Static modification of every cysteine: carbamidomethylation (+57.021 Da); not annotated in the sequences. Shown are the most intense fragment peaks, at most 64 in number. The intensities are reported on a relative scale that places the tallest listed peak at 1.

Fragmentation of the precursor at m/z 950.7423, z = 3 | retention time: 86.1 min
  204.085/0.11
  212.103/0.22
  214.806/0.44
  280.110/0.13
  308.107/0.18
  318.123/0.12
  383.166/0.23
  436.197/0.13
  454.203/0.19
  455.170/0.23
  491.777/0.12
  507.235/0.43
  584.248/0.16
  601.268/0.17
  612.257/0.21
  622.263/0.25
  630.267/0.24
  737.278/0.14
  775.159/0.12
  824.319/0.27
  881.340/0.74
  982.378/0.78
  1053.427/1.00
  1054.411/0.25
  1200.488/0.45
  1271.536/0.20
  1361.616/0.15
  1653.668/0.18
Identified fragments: y(3) (436.20) | y(4) (507.24) | y(5) (622.26) | y(6) (737.28) | y(7) (824.32) | y(8) (881.34) | y(9) (982.38) | y(10) (1053.43) | y(11) (1200.49) | y(12) (1271.54) | y(16) (1653.67) | b(6) (630.27) | y(2)-17 (318.12) | b(6)-18 (612.26) | internal PN (212.10) | internal CF-28 (280.11) | internal CF (308.11) | internal PNGN (383.17) | internal PNGNA (454.20) | internal PNGNAF (601.27)
Leading candidate: ESDINAICFFPNGNAFATGSDDATCR
Confidence: 90%
PTMs: only the fixed ones; Chemical formula: C119H176N34O44S2; Precursor error: +1.0 ppm; Matched intensity: 80%; Cleavages seen: 12 of 25; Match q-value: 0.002; Precursor neutral mass: 2849.205 Da; Specificity: one end was not made by the enzyme; Residues whose order the peaks leave open: E1-A6, I7-F10, P11-N14, T24-R26

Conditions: The study's record names Bos taurus and Mus musculus. Recorded for this sample: material: retina serial section; section number: 2. The digest was prepared with trypsin. MS2 spectra: HCD, acquired on Q Exactive HF.